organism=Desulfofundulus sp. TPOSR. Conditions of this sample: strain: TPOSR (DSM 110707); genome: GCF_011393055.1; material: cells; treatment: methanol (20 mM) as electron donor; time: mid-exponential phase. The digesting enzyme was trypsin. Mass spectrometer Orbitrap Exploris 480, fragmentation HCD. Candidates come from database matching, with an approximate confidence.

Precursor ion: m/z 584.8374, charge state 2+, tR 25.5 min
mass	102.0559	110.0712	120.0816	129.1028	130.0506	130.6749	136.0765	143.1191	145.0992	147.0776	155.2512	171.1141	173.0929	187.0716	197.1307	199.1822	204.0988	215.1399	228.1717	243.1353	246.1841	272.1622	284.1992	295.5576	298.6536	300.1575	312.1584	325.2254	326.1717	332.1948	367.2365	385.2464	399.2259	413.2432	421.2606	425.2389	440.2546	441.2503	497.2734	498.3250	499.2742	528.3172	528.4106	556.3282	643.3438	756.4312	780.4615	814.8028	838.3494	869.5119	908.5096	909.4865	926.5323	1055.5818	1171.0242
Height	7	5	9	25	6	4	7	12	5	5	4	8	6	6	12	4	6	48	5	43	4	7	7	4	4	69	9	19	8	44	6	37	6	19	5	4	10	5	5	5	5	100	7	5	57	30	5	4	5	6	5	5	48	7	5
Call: LEGLIDPVKGQ 99%
Chemical formula: C52H89N13O17 | Calculated monoisotopic mass: 1167.6499 Da | Precursor mass error: +8.8 ppm | Share of listed intensity explained: 81% | Observed mass: 1167.660 Da | Stretches of unproven order: P7-V8
Fragment ions: imm(E) at 102.0559, y1-NH3 at 130.0506, internal-GL-CO at 143.1191, y1 at 147.0776, internal-GL at 171.1141, y2-NH3 at 187.0716, internal-PV at 197.1307, y2 at 204.0988, a2 at 215.1399, internal-VK at 228.1717, b2 at 243.1353, a3 at 272.1622, internal-GLI at 284.1992, b3 at 300.1575, internal-DPV at 312.1584, internal-PVK at 325.2254, internal-IDP at 326.1717, y3 at 332.1948, a4 at 385.2464, internal-GLID at 399.2259, b4 at 413.2432, internal-IDPV at 425.2389, internal-DPVK at 440.2546, y5 at 528.3172, y6 at 643.3438, y7 at 756.4312, y8 at 869.5119, y9 at 926.5323, y10 at 1055.5818